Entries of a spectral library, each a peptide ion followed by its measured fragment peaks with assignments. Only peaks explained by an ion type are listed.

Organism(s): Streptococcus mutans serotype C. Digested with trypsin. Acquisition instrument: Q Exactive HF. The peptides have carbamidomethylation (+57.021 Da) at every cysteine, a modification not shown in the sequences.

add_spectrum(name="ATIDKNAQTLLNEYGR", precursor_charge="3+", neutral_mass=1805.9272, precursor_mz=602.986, ms2={136.075: (5, "Imm-Y"), 145.097: (20, "a2"), 158.092: (5, "y1-NH3"), 173.092: (21, "b2"), 175.119: (9, "y1"), 187.144: (16, "internal TI-CO"), 197.128: (6, "internal TI-H2O"), 215.112: (4, "y2-NH3"), 215.137: (6, "internal TI"), 228.134: (4, "internal LN"), 232.140: (9, "y2"), 244.091: (6, "internal NE"), 244.127: (6, "internal DK"), 268.165: (9, "b3-H2O"), 378.176: (6, "y3-NH3"), 395.203: (30, "y3"), 401.203: (5, "b4"), 463.239: (9, "b9-H2O^2"), 472.243: (4, "b9^2"), 524.245: (21, "y4"), 529.292: (4, "b5"), 625.330: (4, "b6-H2O"), 638.288: (89, "y5"), 643.341: (7, "b6"), 714.377: (8, "b7"), 734.340: (8, "y6-NH3"), 751.372: (100, "y6"), 761.387: (5, "y13^2"), 809.415: (3, "y14-NH3^2"), 842.434: (8, "b8"), 864.455: (31, "y7"), 925.472: (16, "b9-H2O"), 943.484: (12, "b9"), 965.503: (34, "y8"), 1039.535: (3, "b10-NH3"), 1056.563: (6, "b10"), 1076.544: (4, "y9-NH3"), 1093.564: (9, "y9"), 1164.599: (10, "y10"), 1278.644: (8, "y11")})
Chance of being right: 0.99

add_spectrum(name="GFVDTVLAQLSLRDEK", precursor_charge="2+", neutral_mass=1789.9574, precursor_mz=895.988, ms2={129.102: (30, "y1-H2O"), 147.113: (9, "y1"), 177.102: (14, "a2"), 205.098: (36, "b2"), 213.160: (9, "internal VL"), 258.146: (12, "y2-H2O"), 316.148: (11, "internal VDT"), 419.195: (13, "b4"), 520.239: (14, "b5"), 619.306: (11, "b6"), 747.398: (33, "y6"), 860.473: (15, "y7"), 988.531: (45, "y8"), 1059.579: (99, "y9"), 1172.669: (100, "y10"), 1271.707: (36, "y11"), 1372.778: (28, "y12"), 1487.791: (33, "y13"), 1515.788: (9, "b14")})
Chance of being right: 0.99